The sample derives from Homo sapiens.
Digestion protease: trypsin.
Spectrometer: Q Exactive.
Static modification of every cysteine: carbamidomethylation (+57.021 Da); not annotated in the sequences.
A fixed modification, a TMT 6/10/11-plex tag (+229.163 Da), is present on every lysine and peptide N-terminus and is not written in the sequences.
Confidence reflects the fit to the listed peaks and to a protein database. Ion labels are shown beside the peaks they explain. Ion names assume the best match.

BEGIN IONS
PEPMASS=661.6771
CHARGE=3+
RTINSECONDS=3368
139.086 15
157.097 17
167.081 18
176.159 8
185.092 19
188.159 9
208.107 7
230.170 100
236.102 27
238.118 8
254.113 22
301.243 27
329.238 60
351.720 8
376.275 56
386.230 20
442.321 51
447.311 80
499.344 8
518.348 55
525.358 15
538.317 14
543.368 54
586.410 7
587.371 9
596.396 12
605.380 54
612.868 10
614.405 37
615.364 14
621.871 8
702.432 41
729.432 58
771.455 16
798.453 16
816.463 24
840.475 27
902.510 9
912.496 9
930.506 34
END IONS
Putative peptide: no reliable match
Precursor neutral mass: 1982.009 Da